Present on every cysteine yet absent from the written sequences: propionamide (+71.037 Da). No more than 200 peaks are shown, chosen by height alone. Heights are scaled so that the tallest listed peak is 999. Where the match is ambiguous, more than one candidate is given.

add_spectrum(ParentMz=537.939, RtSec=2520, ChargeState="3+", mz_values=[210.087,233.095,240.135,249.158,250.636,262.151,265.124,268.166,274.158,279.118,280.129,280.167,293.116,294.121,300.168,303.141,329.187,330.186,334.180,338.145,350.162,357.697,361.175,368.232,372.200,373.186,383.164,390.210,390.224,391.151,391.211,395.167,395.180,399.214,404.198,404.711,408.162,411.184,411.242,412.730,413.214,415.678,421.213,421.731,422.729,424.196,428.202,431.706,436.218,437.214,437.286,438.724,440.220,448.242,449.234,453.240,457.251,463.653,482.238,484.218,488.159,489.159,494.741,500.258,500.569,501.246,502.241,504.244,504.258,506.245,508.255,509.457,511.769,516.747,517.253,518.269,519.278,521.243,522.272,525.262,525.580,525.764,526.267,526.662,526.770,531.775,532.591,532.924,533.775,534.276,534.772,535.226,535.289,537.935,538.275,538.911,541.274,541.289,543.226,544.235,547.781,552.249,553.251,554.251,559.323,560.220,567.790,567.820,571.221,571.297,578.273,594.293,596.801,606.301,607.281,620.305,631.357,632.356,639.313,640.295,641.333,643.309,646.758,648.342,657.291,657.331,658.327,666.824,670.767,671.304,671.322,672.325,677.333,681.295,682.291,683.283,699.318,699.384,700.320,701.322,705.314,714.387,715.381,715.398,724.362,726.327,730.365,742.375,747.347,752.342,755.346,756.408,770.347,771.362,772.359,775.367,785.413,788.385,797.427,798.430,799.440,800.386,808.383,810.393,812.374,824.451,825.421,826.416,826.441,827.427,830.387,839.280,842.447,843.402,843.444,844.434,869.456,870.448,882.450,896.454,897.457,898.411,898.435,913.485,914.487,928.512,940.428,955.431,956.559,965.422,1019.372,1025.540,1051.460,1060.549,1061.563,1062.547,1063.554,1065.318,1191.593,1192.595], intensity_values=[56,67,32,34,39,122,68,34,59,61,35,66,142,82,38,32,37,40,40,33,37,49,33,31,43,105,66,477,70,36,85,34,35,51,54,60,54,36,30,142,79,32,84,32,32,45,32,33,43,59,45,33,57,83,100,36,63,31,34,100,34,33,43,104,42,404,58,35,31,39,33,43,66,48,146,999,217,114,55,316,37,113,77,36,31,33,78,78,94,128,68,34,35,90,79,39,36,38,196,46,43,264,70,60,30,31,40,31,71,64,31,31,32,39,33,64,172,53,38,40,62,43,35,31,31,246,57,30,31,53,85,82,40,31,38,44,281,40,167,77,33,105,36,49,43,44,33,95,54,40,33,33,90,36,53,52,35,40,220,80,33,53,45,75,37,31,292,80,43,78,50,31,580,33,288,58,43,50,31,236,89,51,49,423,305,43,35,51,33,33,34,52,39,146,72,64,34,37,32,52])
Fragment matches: 262.151 y2+ +SR, 390.210 y3+ +Q, 518.269 y4+ +Q, 631.357 y5+ +L, 714.387 y6+ +T[Dehydrated], 357.697 y6++, 842.447 y7+ +Q, 421.731 y7++, 913.485 y8+ +A, 457.251 y8++, 1060.549 y9+ +F, 1191.593 y10+ +M, 421.213 b3+ +KYE, 552.249 b4+ +M, 699.318 b5+ +F, 350.162 b5++, 770.347 b6+ +A, 898.411 b7+ +Q, 547.781 b9++ +T[Dehydrated]L, 372.200 y3-H2O+, 373.186 y3-NH3+, 500.258 y4-H2O+, 501.246 y4-NH3+, 250.636 y4-H2O++, 824.451 y7-H2O+, 825.421 y7-NH3+, 412.730 y7-H2O++, 413.214 y7-NH3++, 896.454 y8-NH3+, 448.242 y8-H2O++, 522.272 y9-NH3++, 274.158 b2-H2O+, 535.226 b4-NH3+, 681.295 b5-H2O+, 682.291 b5-NH3+, 752.342 b6-H2O+, 666.824 b11-H2O++, 671.322 a5+, 537.935 precursor+++, 279.118 internal MF, 293.116 internal YE, 408.162 internal EMF, 571.221 internal YEMF, 391.211 y3+ iso1, 553.251 b4+ iso1, 632.356 y5+ iso1, 700.320 b5+ iso1, 701.322 b5+ iso2, 843.444 y7+ iso1, 897.457 y8-NH3+ iso1, 914.487 y8+ iso1
Best candidate: KYEMFAQT[Dehydrated]LQQSR (very likely, 90%)
Modifications: dehydration on T8; Elemental formula: C71H110N20O21S; Monoisotopic mass: 1610.7875 Da; Share of listed intensity explained: 48%; Backbone bonds with an ion: 9 of 12; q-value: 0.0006; Protein: Transitional endoplasmic reticulum ATPase (VCP, P55072); Location: 754-766; Precursor neutral mass: 1610.795 Da; Residues the ladder does not order: K1-E3, S12-R13

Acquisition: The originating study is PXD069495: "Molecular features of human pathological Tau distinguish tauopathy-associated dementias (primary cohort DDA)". The sample material stems from Homo sapiens. Sample conditions: material: cerebral cortex; clinical group: chronic traumatic encephalopathy; extract: sarkosyl-insoluble fraction. Protein digestion was performed with trypsin. Recorded on timsTOF Pro.